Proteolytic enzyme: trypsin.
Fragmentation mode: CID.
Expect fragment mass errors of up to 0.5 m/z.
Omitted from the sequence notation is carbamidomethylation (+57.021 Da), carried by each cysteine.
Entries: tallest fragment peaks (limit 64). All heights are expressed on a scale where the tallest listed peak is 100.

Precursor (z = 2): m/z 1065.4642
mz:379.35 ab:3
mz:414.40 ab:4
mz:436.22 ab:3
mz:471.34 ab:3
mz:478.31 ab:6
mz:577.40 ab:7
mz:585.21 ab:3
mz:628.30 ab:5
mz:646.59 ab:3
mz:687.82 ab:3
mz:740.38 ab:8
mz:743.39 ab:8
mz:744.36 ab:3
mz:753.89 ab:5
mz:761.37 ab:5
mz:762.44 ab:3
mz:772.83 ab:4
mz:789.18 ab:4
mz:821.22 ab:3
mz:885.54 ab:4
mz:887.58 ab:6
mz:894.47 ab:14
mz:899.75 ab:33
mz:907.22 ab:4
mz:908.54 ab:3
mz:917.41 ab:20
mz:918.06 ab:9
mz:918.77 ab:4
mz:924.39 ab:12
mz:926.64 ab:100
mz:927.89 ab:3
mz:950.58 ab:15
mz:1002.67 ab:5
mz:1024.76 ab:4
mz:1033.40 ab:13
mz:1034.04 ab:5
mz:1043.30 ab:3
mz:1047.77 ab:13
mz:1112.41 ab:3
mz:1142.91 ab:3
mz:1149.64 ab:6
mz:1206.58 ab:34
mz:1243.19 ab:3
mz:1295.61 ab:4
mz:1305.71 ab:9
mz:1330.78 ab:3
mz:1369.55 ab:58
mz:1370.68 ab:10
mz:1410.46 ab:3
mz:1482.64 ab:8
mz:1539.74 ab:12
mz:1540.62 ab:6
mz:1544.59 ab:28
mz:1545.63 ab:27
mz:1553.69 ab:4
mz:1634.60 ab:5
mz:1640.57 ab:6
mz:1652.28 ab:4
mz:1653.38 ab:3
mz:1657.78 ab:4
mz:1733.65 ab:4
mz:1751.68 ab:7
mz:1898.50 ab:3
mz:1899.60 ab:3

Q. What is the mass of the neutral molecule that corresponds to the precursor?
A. Mass (neutral) 2128.914 Da, computed as (m/z − 1.00728) × 2.

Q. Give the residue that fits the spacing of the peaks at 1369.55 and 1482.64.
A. Observed 113.09, residue mass 113.08, matched to leucine or isoleucine (L/I).

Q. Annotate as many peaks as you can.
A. 379.35 is y3; 478.31 is y4; 577.40 is y5; 740.38 is y6; 887.58 is y7; 1002.67 is y8; 1149.64 is y9; 1206.58 is y10; 1369.55 is y11; 1482.64 is y12; 1539.74 is y13; 926.64 is y16++; 761.37 is b7; 924.39 is b8; 1553.69 is b13; 1751.68 is b15; 917.41 is y16-H2O++; 743.39 is b7-H2O; 907.22 is b8-NH3; 1634.60 is b14-H2O; 1733.65 is b15-H2O; 762.44 is b7 isotope; 1370.68 is y11 isotope; 1540.62 is y13 isotope

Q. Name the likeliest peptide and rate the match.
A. YDPNTGIYGM[+15.9949]DFYVVM[+15.9949]GR (prob. 90%)

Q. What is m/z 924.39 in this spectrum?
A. The peak at m/z 924.39 is the ion b8, which here means the first 8 residues (YDPNTGIY), charge 1+.